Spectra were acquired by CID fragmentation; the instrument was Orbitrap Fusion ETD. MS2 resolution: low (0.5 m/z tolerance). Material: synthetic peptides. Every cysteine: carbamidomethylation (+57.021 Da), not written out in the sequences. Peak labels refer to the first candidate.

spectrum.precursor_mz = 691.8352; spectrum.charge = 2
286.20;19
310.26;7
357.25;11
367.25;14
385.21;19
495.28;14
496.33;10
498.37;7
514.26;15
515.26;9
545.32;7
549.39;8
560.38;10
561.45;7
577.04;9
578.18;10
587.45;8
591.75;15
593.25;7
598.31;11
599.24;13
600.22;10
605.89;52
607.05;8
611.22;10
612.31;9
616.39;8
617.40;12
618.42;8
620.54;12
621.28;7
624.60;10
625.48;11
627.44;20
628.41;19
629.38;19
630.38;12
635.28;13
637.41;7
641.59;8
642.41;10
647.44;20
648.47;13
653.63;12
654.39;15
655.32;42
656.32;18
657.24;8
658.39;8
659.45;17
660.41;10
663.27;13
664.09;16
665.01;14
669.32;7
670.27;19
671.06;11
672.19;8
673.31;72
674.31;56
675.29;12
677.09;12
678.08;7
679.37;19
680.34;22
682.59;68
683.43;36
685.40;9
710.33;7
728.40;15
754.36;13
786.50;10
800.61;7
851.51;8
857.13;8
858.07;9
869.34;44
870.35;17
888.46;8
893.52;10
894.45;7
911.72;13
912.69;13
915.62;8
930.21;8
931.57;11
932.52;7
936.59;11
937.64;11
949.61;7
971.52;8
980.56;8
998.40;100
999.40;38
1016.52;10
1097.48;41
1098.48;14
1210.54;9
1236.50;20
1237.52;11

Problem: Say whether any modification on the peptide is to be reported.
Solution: No modification to report.

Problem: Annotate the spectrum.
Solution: {"b3": 286.20, "y2": 310.26, "a4": 357.25, "b4-18 or y3": 367.25, "b4": 385.21, "y4": 495.28, "b5": 514.26, "y9^2": 549.39, "y10^2": 605.89, "b6-18": 611.22, "b6": 629.38, "y5": 655.32, "y5 iso1": 656.32, "p-18^2": 682.59, "b7-18": 710.33, "b7": 728.40, "y6": 754.36, "y7": 869.34, "b8": 888.46, "y8": 998.40, "y8 iso1": 999.40, "b9": 1016.52, "y9": 1097.48, "y9 iso1": 1098.48, "y10": 1210.54, "b11": 1236.50, "b11 iso1": 1237.52}

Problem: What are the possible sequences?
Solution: TALVEDVCQGYK 99%

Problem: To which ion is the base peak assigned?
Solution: Ion: y8. m/z: 998.40. Corresponds to the last 8 residues (EDVCQGYK), charge 1+.

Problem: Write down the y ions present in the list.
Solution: y2, y4, y5, y6, y7, y8, y9 and y10.